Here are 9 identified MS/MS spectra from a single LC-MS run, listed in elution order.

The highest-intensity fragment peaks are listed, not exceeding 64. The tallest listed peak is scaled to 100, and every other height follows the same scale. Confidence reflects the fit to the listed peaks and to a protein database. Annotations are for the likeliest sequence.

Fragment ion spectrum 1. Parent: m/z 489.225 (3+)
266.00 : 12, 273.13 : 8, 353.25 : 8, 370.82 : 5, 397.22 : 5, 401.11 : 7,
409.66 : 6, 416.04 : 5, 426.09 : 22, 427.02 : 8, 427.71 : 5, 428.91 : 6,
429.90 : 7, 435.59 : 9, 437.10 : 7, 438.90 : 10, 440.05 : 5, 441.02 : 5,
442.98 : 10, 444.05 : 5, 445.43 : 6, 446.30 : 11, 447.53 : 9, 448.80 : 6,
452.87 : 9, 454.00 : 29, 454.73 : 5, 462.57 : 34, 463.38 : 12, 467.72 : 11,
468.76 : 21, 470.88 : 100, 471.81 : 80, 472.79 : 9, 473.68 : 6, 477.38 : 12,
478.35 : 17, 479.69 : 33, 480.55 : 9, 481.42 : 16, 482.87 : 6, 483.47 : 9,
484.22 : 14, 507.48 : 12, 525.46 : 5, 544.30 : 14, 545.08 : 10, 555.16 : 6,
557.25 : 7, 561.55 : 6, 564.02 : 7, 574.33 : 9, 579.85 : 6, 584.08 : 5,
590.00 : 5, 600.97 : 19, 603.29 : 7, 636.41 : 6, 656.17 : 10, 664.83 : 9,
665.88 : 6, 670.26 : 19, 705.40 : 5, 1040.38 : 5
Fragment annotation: 426.09 -> y_3 | 600.97 -> y_9++ | 670.26 -> y_5 | 544.30 -> y_8++ | 266.00 -> b_2 | 446.30 -> b_7-H2O++ | 664.83 -> y_10++ | 483.47 -> p-H2O+++ | 427.02 -> y_3 iso1 | 557.25 -> y_4 | 1040.38 -> b_8
First choice: HQIPC[Carbamidomethyl]C[Carbamidomethyl]LMHNR 0.99

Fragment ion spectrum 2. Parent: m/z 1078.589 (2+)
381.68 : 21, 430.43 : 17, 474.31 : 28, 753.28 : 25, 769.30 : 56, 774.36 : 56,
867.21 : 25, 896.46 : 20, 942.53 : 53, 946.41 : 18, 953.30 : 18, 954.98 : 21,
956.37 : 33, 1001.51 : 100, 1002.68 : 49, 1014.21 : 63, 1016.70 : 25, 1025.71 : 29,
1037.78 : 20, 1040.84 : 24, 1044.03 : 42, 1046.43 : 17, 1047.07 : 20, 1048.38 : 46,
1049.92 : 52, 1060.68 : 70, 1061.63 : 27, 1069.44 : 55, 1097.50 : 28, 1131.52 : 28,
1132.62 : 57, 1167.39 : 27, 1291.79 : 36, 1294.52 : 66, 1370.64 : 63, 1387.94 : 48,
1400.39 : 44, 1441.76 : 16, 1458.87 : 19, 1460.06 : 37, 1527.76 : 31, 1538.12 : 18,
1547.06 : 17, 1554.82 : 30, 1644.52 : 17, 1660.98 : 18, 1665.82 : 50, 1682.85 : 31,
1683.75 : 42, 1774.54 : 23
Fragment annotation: 1060.68 -> y_10 | 774.36 -> y_7 | 769.30 -> b_8 | 1069.44 -> p-H2O++ | 1387.94 -> y_14 | 1682.85 -> b_18 | 1554.82 -> b_17 | 1025.71 -> b_11 | 474.31 -> y_4 | 1131.52 -> y_11 | 1061.63 -> y_10 iso1 | 954.98 -> b_20++ | 1458.87 -> y_15 | 1441.76 -> y_15-NH3
First choice: KAAILNSANAAAANTTAKPETK 0.90

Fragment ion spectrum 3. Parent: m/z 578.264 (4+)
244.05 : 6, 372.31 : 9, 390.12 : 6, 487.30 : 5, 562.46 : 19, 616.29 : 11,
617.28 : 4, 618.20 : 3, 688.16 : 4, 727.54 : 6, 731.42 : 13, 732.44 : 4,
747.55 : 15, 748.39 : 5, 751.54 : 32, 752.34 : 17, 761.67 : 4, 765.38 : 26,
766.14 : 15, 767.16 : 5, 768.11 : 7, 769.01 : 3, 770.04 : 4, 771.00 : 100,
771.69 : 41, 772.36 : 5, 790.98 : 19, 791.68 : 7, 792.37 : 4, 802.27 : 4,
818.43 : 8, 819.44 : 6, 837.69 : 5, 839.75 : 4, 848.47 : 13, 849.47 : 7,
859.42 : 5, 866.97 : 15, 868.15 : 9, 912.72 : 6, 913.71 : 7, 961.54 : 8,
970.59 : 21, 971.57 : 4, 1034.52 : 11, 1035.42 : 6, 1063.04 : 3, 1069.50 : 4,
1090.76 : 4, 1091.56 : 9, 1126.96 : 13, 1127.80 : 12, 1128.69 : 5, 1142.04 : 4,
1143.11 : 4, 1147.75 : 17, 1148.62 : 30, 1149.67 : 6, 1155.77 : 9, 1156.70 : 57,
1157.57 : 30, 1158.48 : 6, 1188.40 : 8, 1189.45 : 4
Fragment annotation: 1034.52 -> b_10 | 818.43 -> b_8 | 1035.42 -> b_10 iso1 | 1069.50 -> y_19++ | 839.75 -> b_16++
First choice: DGSIDIC[Carbamidomethyl]GTDHAPHSDEDKLK 0.90

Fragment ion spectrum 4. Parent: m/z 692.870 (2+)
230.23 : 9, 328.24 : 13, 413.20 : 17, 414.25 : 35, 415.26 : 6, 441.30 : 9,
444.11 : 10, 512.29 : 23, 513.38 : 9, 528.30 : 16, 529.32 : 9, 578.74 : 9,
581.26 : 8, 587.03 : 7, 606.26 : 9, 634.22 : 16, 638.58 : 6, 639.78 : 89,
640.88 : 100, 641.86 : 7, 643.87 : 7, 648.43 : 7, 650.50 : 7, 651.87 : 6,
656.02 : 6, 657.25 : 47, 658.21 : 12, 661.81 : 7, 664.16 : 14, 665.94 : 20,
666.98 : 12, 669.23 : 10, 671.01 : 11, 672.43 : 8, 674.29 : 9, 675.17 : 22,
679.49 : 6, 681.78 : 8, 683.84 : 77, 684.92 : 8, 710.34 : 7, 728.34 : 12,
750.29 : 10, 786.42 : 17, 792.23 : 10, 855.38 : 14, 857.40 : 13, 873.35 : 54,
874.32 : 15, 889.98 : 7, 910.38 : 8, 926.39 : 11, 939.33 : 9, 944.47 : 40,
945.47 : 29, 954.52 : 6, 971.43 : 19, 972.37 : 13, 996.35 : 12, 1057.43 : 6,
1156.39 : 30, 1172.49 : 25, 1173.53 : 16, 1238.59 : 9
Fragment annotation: 683.84 -> p-H2O++ | 873.35 -> y_8 | 657.25 -> y_6 | 944.47 -> y_9 | 414.25 -> y_4 | 945.47 -> y_9 iso1 | 1172.49 -> y_11 | 512.29 -> b_5 | 971.43 -> b_9 | 413.20 -> a_4 | 786.42 -> y_7 | 528.30 -> y_5 | 1173.53 -> y_11 iso1 | 874.32 -> y_8 iso1 | 855.38 -> y_8-H2O | 857.40 -> b_8 | 972.37 -> b_9 iso1 | 328.24 -> b_3 | 658.21 -> y_6 iso1 | 728.34 -> b_7 | 926.39 -> y_9-H2O | 441.30 -> b_4 | 1238.59 -> b_12 | 513.38 -> b_5 iso1 | 581.26 -> b_6-H2O | 710.34 -> b_7-H2O | 587.03 -> y_11++ | 1057.43 -> y_10 | 954.52 -> b_9-NH3 | 415.26 -> y_4 iso1
First choice: IVDIASEENPGLK 0.99

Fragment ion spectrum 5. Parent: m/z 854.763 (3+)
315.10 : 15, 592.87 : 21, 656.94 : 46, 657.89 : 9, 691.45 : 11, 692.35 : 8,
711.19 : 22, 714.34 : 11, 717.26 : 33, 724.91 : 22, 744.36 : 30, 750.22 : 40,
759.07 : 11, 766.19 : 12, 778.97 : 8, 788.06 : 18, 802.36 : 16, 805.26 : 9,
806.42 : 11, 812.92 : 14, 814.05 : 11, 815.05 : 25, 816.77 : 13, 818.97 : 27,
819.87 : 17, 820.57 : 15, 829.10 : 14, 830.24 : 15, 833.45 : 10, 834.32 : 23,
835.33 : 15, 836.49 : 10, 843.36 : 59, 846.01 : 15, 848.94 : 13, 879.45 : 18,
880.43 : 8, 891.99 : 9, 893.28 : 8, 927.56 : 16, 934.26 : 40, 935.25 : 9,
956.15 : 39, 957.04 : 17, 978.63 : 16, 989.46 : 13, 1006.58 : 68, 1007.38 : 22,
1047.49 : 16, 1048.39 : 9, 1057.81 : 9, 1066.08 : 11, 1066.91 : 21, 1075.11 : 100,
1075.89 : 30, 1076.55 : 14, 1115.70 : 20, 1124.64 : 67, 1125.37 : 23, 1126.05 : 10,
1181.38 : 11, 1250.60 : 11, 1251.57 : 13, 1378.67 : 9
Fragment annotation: 1075.11 -> y_20++ | 1006.58 -> b_10 or y_19++ | 1124.64 -> y_21++ | 656.94 -> y_12++ | 934.26 -> y_8 | 750.22 -> y_21+++ | 956.15 -> y_18++ | 717.26 -> y_20+++ | 815.05 -> b_16++ | 592.87 -> y_10++ | 788.06 -> y_22+++ | 879.45 -> b_17++ | 1047.49 -> y_9 | 927.56 -> y_17++ or b_18-H2O++ | 315.10 -> b_3 | 989.46 -> b_10-NH3 | 848.94 -> p-H2O+++ | 691.45 -> y_6 | 1250.60 -> b_12 | 714.34 -> y_13++ | 1181.38 -> y_22++ | 891.99 -> y_16++ | 1378.67 -> b_14 | 805.26 -> y_7 | 1048.39 -> y_9 iso1 | 935.25 -> y_8 iso1 | 778.97 -> y_14++
First choice: NSIVHTGAIIEDGAHLENC[Carbamidomethyl]IVGSR 0.99

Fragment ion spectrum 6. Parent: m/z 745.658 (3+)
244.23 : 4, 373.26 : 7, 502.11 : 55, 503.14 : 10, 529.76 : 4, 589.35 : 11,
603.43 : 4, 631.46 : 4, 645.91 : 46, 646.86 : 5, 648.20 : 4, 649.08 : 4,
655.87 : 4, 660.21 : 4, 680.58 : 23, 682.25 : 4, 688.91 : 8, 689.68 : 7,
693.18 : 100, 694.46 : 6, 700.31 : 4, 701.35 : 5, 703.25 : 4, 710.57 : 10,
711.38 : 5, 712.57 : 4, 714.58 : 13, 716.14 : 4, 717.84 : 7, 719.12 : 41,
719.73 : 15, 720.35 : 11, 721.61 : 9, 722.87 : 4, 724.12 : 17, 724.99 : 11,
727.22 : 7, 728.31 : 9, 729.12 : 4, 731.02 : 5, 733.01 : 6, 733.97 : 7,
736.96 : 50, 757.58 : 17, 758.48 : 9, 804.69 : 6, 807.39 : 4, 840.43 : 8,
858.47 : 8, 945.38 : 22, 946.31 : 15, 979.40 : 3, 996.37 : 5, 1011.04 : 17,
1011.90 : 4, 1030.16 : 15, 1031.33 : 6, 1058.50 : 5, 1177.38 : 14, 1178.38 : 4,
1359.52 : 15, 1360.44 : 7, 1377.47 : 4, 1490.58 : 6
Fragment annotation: 693.18 -> b_5-H2O | 736.96 -> b_12-H2O++ | 645.91 -> b_10++ | 680.58 -> b_11-H2O++ | 945.38 -> y_8 | 1359.52 -> b_11-H2O | 946.31 -> y_8 iso1 | 1030.16 -> b_8 | 1177.38 -> b_9 | 589.35 -> b_9++ | 728.31 -> y_6-NH3 | 840.43 -> y_7-H2O | 858.47 -> y_7 | 373.26 -> y_6++ | 727.22 -> y_6-H2O | 1490.58 -> b_12 | 1031.33 -> b_8 iso1 | 1058.50 -> y_9 | 996.37 -> b_16++ | 603.43 -> y_10++ | 529.76 -> y_9++ | 244.23 -> y_2 | 648.20 -> y_5 | 1178.38 -> b_9 iso1 | 1377.47 -> b_11 | 729.12 -> y_6-NH3 iso1
First choice: LC[Carbamidomethyl]NYC[Carbamidomethyl]DGFFISIPC[Carbamidomethyl]EDPK 0.90

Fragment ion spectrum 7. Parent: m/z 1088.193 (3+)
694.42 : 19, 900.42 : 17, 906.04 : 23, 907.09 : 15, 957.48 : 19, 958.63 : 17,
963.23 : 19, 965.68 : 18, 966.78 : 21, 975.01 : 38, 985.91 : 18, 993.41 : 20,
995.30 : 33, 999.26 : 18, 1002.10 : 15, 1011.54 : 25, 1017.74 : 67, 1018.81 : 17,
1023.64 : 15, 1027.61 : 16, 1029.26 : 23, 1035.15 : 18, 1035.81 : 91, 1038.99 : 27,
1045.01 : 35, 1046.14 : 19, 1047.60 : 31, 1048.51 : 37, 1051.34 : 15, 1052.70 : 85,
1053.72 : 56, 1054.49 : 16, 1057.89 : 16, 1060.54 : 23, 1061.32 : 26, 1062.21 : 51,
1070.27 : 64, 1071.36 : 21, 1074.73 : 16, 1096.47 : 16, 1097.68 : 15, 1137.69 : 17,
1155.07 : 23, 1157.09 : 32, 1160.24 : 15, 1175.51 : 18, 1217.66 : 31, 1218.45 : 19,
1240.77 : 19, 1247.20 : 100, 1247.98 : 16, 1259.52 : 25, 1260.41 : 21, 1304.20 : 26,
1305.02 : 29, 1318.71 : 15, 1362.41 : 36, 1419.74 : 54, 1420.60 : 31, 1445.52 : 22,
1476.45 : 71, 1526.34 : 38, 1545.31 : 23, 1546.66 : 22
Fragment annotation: 1247.20 -> y_22++ | 1476.45 -> y_26++ | 1017.74 -> y_27+++ | 1070.27 -> y_18++ | 1419.74 -> y_25++ | 1362.41 -> y_24++ | 995.30 -> y_8 | 1305.02 -> y_23++ | 1259.52 -> y_10 | 906.04 -> y_15++ | 1445.52 -> y_12 | 1260.41 -> y_10 iso1 | 694.42 -> y_6 | 1096.47 -> y_9
First choice: IVVLDDDPTGVQTVHDISVYTDWSVDSMR 0.90

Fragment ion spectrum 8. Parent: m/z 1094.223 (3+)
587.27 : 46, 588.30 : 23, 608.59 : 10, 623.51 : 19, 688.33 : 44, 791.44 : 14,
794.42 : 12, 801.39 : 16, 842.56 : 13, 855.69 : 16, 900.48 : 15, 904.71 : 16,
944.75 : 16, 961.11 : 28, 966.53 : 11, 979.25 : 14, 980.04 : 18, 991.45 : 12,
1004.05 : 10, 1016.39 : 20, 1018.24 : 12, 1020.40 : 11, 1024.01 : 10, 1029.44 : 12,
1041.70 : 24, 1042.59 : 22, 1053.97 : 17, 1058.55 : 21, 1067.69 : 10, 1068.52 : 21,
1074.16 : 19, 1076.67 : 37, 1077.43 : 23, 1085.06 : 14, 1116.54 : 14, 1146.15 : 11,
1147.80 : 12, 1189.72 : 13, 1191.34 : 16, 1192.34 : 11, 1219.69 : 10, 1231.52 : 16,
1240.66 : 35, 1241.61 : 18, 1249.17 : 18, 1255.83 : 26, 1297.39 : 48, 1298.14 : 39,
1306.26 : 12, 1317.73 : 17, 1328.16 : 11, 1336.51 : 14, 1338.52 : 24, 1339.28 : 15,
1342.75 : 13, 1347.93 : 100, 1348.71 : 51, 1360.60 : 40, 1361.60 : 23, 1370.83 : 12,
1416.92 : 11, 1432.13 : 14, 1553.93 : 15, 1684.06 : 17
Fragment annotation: 1347.93 -> b_25++ | 1297.39 -> b_24++ | 587.27 -> y_5 | 688.33 -> y_6 | 1360.60 -> y_12 | 1240.66 -> b_23++ | 961.11 -> b_18++ | 1361.60 -> y_12 iso1 | 588.30 -> y_5 iso1 | 1074.16 -> b_20-H2O++ | 1053.97 -> y_19++ | 801.39 -> y_7 | 1191.34 -> b_22++ | 1231.52 -> y_22++ or b_23-H2O++ | 904.71 -> b_17++ | 1553.93 -> b_29++ | 900.48 -> y_8 | 1116.54 -> y_10 | 1432.13 -> b_27++ | 1342.75 -> b_13-NH3 or y_12-H2O | 1029.44 -> y_9 | 1018.24 -> y_18++ | 1416.92 -> b_14
First choice: IGHIAEAQILEALGIDYIDESEVLTPADER 0.99

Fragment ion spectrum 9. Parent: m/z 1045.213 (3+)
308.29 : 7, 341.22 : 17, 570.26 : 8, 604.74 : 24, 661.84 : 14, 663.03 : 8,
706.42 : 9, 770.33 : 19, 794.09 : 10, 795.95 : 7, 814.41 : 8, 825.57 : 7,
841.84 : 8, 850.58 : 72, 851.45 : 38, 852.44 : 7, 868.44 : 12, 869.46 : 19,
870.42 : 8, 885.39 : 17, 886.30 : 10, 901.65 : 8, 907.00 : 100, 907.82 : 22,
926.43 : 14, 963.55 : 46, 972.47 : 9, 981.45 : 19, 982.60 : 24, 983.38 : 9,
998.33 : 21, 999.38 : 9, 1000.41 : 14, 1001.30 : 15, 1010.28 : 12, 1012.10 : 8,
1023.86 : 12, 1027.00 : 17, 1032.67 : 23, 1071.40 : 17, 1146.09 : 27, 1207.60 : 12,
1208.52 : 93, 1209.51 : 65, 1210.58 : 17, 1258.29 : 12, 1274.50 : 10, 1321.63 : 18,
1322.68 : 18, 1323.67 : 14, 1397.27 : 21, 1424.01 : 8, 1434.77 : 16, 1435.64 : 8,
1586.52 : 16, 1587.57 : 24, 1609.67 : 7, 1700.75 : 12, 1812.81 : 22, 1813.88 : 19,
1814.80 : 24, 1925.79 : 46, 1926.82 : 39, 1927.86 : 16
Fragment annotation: 907.00 -> b_17++ | 1208.52 -> y_11 | 850.58 -> b_16++ | 1209.51 -> y_11 iso1 | 963.55 -> b_18++ | 1925.79 -> b_18 | 1926.82 -> b_18 iso1 | 1146.09 -> y_22++ | 604.74 -> y_11++ | 1812.81 -> b_17 | 1397.27 -> b_26++ | 998.33 -> y_9 | 1813.88 -> b_17 iso1 | 770.33 -> y_7 | 981.45 -> y_9-NH3 | 1321.63 -> y_12 | 1322.68 -> y_12 iso1 | 885.39 -> y_8 | 341.22 -> y_3 | 1071.40 -> b_10 | 1586.52 -> b_15 | 1434.77 -> y_13 | 1000.41 -> b_9 | 886.30 -> y_8 iso1 | 794.09 -> b_15++ | 999.38 -> y_9 iso1 | 570.26 -> y_5 | 1435.64 -> y_13 iso1 | 1012.10 -> b_19++
First choice: EFPEIDLGVAGEAEEIILPLLDSIDNPPK 0.90

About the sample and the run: Sample organism: Eubacterium limosum. Recorded for this sample: strain: ATCC 8486; genome: CP019962.1; material: cells; treatment: gamma-butyrobetaine as growth substrate; dose: 50 mM; medium: defined anaerobic low salt medium. Cleaved with trypsin. What were the spectra measured on? Orbitrap Fusion. Fragment m/z values are accurate only to about 0.5.